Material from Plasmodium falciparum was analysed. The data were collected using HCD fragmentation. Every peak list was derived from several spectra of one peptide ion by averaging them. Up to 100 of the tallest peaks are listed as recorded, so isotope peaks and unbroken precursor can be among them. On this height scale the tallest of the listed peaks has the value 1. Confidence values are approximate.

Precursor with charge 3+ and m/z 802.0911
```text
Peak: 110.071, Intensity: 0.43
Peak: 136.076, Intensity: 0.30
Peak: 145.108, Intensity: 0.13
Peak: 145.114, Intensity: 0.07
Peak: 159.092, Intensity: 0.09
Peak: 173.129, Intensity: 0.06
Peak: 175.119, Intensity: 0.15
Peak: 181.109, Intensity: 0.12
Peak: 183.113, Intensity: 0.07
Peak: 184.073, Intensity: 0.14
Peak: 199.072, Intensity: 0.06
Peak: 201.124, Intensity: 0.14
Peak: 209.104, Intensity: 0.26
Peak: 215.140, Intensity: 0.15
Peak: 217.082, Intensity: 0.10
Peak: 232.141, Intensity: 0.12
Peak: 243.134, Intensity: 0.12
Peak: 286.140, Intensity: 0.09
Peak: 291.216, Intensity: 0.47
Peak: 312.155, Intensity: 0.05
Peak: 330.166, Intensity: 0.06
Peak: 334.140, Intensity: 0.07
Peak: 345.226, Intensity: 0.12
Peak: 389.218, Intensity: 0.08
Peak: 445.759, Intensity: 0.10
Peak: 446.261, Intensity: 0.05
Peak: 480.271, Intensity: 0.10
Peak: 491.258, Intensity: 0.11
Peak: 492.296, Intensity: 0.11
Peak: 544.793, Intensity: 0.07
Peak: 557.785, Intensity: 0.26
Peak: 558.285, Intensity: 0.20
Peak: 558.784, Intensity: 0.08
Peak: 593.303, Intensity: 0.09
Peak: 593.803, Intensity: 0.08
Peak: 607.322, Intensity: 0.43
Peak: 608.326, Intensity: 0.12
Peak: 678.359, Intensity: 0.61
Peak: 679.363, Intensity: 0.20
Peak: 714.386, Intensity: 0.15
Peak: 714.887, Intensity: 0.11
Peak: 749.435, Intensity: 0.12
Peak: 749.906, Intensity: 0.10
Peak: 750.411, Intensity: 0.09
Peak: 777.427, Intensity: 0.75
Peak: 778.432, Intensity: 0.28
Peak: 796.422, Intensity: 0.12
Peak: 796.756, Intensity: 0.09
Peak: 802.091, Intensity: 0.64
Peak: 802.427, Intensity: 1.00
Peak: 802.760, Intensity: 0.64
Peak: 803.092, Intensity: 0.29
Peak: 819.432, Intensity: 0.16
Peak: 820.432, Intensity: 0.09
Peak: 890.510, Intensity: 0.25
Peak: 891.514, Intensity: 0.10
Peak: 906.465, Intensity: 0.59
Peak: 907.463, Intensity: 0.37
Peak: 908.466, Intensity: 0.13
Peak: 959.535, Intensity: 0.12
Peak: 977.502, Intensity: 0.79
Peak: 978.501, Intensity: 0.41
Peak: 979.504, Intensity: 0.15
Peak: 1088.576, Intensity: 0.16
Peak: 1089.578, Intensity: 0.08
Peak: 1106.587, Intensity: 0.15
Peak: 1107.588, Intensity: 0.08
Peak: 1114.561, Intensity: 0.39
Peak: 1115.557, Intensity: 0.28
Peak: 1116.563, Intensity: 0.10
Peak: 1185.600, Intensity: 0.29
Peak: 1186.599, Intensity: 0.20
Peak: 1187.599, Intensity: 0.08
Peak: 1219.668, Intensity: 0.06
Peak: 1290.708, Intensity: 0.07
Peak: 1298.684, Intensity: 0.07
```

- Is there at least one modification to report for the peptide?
  Yes. Modification(s): an iTRAQ 4-plex tag on the N-terminus.

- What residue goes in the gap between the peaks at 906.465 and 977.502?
  The step is 71.037; alanine (A) has residue mass 71.037 and matches it.

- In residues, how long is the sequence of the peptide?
  21 amino acid residues.

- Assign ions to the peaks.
  immonium H 110.07, whole tag 145.11, int IS-CO 173.13, y1 175.12, int AH-CO 181.11, int IS-H2O 183.11, int SE-H2O 199.07, int IS 201.12, int AH 209.10, int EI-CO 215.14, int SE 217.08, b1 232.14, int EI 243.13, int DAV 286.14, int ISE-H2O 312.16, int ISE 330.17, int FDA 334.14, b2 345.23, y4 491.26, b3 492.30, y10 2+ 557.79, y10 2+ 13C 558.29, y10 2+ 13C2 558.78, y11 2+ 593.30, y11 2+ 13C 593.80, b4 607.32, b4 13C 608.33, b5 678.36, b5 13C 679.36, b12 2+ 714.39, b12 2+ 13C 714.89, a6 749.44, b13 2+ 749.91, b13 2+ 13C 750.41, b6 777.43, b6 13C 778.43, precursor-NH3 3+ 796.42, precursor-NH3 3+ 13C 796.76, precursor 3+ 802.09, precursor 3+ 13C 802.43, precursor 3+ 13C2 802.76, precursor 3+ 13C3 803.09, y7 819.43, y7 13C 820.43, b7 890.51, b7 13C 891.51, y8 906.47, y8 13C 907.46, y8 13C2 908.47, b8-H2O 959.54, y9 977.50, y9 13C 978.50, y9 13C2 979.50, b9-H2O 1088.58, b9-H2O 13C 1089.58, b9 1106.59, b9 13C 1107.59, y10 1114.56, y10 13C 1115.56, y10 13C2 1116.56, y11 1185.60, y11 13C 1186.60, y11 13C2 1187.60, b10 1219.67, b11 1290.71, y12 1298.68

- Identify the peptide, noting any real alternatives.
  [+144.1021]-SLFDAVISEIAHASTNISQTR (99%)

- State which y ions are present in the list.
  y1, y4, y7, y8, y9, y10, y11 and y12.